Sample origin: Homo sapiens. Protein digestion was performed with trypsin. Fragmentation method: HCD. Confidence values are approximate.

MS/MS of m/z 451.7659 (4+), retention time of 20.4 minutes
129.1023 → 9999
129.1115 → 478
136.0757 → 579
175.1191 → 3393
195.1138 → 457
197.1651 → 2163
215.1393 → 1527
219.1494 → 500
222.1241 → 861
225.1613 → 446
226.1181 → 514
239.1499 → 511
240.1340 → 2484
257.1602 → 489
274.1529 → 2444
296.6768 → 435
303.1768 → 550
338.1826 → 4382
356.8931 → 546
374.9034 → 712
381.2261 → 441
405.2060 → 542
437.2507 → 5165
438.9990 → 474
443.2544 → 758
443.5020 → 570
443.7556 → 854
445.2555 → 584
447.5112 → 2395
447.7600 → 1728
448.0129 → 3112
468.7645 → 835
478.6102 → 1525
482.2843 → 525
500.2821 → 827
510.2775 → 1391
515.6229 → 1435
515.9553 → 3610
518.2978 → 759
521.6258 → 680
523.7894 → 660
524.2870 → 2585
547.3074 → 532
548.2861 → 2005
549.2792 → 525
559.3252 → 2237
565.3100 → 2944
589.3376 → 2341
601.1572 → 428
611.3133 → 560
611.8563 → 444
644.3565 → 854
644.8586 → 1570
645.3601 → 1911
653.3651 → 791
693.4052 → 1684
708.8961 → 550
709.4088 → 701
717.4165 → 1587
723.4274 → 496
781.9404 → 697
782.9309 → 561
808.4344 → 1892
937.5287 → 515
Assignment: KIEKQLQKDKQVYR
Probability: 99%
Could also be: none
PTMs: none; Calculated monoisotopic mass: 1803.0367 Da; Mass error: -1.2 ppm; Explained intensity: 55%; Order taken from the database: L6-Q7
Peak labels:
129.1023 → 9999 ?
129.1115 → 478 ?
136.0757 → 579 imm Y
175.1191 → 3393 y1
195.1138 → 457 ?
197.1651 → 2163 ?
215.1393 → 1527 ?
219.1494 → 500 ?
222.1241 → 861 ?
225.1613 → 446 b2-NH3
226.1181 → 514 ?
239.1499 → 511 ?
240.1340 → 2484 ?
257.1602 → 489 int. KQ
274.1529 → 2444 ?
296.6768 → 435 ?
303.1768 → 550 ?
338.1826 → 4382 y2
356.8931 → 546 ?
374.9034 → 712 ?
381.2261 → 441 ?
405.2060 → 542 ?
437.2507 → 5165 y3
438.9990 → 474 ?
443.2544 → 758 ?
443.5020 → 570 ?
443.7556 → 854 ?
445.2555 → 584 ?
447.5112 → 2395 precursor-NH3++++
447.7600 → 1728 precursor-NH3++++ isotope
448.0129 → 3112 precursor-NH3++++ 2nd isotope
468.7645 → 835 y7++
478.6102 → 1525 y11+++
482.2843 → 525 ?
500.2821 → 827 int. QKDK
510.2775 → 1391 ?
515.6229 → 1435 ?
515.9553 → 3610 ?
518.2978 → 759 ?
521.6258 → 680 y12+++
523.7894 → 660 y8-H2O++
524.2870 → 2585 y8-NH3++
547.3074 → 532 ?
548.2861 → 2005 y4-NH3
549.2792 → 525 ?
559.3252 → 2237 y13+++
565.3100 → 2944 y4
589.3376 → 2341 y9++
601.1572 → 428 ?
611.3133 → 560 ?
611.8563 → 444 b10-NH3++
644.3565 → 854 y10-H2O++
644.8586 → 1570 y10-NH3++
645.3601 → 1911 y10-NH3++ isotope
653.3651 → 791 y10++
693.4052 → 1684 y5
708.8961 → 550 y11-NH3++
709.4088 → 701 ?
717.4165 → 1587 y11++
723.4274 → 496 ?
781.9404 → 697 y12++
782.9309 → 561 ?
808.4344 → 1892 y6
937.5287 → 515 ?